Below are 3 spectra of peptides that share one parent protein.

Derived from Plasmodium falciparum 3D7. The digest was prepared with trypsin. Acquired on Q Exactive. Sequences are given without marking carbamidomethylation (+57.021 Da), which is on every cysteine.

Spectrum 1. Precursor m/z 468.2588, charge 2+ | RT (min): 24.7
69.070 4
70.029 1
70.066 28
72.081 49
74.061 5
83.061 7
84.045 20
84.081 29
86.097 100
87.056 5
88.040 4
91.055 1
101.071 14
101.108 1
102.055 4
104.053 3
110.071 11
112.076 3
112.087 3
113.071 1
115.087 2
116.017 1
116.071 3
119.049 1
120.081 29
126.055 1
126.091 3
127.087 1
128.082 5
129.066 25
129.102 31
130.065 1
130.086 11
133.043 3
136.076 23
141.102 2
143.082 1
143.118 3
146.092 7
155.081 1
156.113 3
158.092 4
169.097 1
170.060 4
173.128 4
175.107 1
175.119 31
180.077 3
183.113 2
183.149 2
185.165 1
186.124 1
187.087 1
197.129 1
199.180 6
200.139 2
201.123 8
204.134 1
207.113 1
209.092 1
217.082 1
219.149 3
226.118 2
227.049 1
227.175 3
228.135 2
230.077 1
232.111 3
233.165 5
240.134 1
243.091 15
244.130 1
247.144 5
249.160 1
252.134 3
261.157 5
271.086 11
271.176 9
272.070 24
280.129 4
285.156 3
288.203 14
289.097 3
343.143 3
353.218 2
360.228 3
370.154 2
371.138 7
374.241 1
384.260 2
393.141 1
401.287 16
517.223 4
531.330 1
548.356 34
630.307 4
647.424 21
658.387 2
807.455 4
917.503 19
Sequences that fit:
  QCVFIIR 99%
Peak identities: 175.119 (y1); 288.203 (y2); 401.287 (y3); 548.356 (y4); 647.424 (y5); 807.455 (y6); 289.097 (b2); 158.092 (y1-NH3); 271.176 (y2-NH3); 384.260 (y3-NH3); 531.330 (y4-NH3); 271.086 (b2-H2O); 272.070 (b2-NH3); 370.154 (b3-H2O); 371.138 (b3-NH3); 517.223 (b4-H2O); 630.307 (b5-H2O); 101.071 (a1); 199.180 (internal II-CO); 219.149 (internal VF-CO); 227.175 (internal II); 247.144 (internal VF); 360.228 (internal VFI); 374.241 (internal FII); 72.081 (V immonium); 84.045 (Q-NH3 immonium); 86.097 (L/I immonium); 112.087 (R-NH3 immonium); 120.081 (F immonium); 133.043 (C(cam) immonium)

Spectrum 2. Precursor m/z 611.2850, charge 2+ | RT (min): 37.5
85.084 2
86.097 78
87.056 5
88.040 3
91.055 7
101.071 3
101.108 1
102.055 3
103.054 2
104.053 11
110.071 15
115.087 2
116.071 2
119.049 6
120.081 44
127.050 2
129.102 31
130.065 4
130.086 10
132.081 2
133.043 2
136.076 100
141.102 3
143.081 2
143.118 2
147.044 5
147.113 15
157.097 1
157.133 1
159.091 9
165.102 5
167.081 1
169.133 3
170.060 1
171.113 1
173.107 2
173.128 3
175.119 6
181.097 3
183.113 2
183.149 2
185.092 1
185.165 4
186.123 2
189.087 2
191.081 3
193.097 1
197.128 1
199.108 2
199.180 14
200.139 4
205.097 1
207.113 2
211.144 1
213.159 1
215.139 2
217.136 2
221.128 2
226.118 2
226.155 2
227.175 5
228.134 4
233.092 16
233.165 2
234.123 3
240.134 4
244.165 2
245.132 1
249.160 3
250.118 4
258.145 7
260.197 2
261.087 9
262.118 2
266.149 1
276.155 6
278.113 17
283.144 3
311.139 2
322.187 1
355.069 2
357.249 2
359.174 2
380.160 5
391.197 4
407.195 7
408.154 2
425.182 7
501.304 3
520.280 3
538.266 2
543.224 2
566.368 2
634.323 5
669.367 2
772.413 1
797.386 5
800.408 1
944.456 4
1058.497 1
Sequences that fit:
  YNFYNLMEK 99%
Peak identities: 147.113 (y1); 276.155 (y2); 407.195 (y3); 520.280 (y4); 634.323 (y5); 797.386 (y6); 944.456 (y7); 1058.497 (y8); 278.113 (b2); 425.182 (b3); 129.102 (y1-H2O); 130.086 (y1-NH3); 258.145 (y2-H2O); 261.087 (b2-NH3); 408.154 (b3-NH3); 250.118 (a2); 200.139 (internal NL-CO); 217.136 (internal LM-CO); 228.134 (internal NL); 234.123 (internal NF-CO); 245.132 (internal LM); 262.118 (internal NF); 283.144 (internal FY-CO); 311.139 (internal FY); 359.174 (internal NLM); 391.197 (internal YNL); 538.266 (internal FYNL); 86.097 (L/I immonium); 87.056 (N immonium); 101.108 (K immonium); 102.055 (E immonium); 104.053 (M immonium); 120.081 (F immonium); 136.076 (Y immonium)

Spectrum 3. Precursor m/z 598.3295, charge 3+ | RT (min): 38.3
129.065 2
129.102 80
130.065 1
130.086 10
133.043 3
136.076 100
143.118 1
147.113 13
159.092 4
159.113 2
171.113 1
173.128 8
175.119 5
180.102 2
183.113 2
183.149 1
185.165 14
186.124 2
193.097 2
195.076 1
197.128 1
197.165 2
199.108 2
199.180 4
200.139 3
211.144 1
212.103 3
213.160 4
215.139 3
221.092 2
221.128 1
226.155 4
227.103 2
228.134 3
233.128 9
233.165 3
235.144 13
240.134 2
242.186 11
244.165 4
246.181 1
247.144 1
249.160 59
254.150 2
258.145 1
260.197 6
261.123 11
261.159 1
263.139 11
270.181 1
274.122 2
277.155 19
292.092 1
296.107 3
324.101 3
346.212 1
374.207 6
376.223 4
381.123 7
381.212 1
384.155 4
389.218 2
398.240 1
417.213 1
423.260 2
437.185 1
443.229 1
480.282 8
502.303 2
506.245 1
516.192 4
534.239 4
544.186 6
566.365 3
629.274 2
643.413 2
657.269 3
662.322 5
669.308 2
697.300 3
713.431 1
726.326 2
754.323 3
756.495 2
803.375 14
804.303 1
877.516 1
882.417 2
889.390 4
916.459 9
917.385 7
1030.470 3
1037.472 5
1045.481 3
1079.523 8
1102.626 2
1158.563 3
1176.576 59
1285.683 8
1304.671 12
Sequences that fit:
  LYVIKPYICYGYIK 99%
Peak identities: 147.113 (y1); 260.197 (y2); 423.260 (y3); 480.282 (y4); 803.375 (y6); 916.459 (y7); 1079.523 (y8); 1176.576 (y9); 1304.671 (y10); 277.155 (b2); 376.223 (b3); 877.516 (b7); 129.102 (y1-H2O); 130.086 (y1-NH3); 242.186 (y2-H2O); 249.160 (a2); 185.165 (internal VI-CO); 193.097 (internal YG-CO); 213.160 (internal VI); 221.092 (internal YG); 226.155 (internal KP); 233.128 (internal PY-CO); 235.144 (internal YV-CO); 261.123 (internal PY); 263.139 (internal YV); 274.122 (internal IC); 296.107 (internal CY-CO); 324.101 (internal CY); 374.207 (internal PYI); 381.123 (internal CYG); 384.155 (internal YGY); 389.218 (internal KPY); 437.185 (internal YIC); 502.303 (internal IKPY); 534.239 (internal PYIC); 544.186 (internal CYGY); 697.300 (internal PYICY); 754.323 (internal PYICYG); 133.043 (C(cam) immonium); 136.076 (Y immonium)

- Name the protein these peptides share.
  60S ribosomal protein L7-2, putative (PF3D7_1354600, C0H5I4).

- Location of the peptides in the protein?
  QCVFIIR (93-99), LYVIKPYICYGYIK (137-150), YNFYNLMEK (152-160).

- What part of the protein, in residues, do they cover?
  Coverage = 30/252 residues = 12%.